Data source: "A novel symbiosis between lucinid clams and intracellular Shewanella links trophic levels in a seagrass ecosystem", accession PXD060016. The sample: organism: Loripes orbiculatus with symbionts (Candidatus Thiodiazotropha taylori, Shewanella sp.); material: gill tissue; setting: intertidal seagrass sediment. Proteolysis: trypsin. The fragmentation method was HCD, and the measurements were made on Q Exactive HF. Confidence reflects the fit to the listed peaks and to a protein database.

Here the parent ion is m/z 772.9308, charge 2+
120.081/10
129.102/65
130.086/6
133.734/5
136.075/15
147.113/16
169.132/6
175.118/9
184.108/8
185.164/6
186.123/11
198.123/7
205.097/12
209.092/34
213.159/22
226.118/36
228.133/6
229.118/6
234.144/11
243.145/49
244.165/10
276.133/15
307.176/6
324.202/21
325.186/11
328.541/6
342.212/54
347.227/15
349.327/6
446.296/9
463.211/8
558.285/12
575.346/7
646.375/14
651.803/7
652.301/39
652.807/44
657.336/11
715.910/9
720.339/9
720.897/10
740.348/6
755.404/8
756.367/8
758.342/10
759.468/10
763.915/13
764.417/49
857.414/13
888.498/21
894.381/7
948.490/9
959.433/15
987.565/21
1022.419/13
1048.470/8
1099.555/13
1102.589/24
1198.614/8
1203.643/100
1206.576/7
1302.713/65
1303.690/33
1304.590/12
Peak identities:
  147.113 y1
  234.144 y2
  347.227 y3
  446.296 y4
  575.346 y5
  646.375 y6
  759.468 y7
  888.498 y8
  987.565 y9
  1102.589 y10
  1203.643 y11
  1302.713 y12
  715.910 y13++
  243.145 b2
  342.212 b3
  558.285 b5
  1099.555 b10
  1198.614 b11
  129.102 y1-H2O
  130.086 y1-NH3
  226.118 b2-NH3
  324.202 b3-H2O
  325.186 b3-NH3
  763.915 parent-H2O++
  764.417 parent-NH3++
  185.164 internal-VL-CO
  213.159 internal-VL
  229.118 internal-VE
Rank 1: NKVTDVEIAEVLSK
Estimated confidence: 0.99
Other candidates: none
Modifications: none
Elemental formula: C67H117N17O24
Precursor mass error: +0.8 ppm
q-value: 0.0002
Observed mass: 1543.847 Da
Residues whose order the peaks leave open: none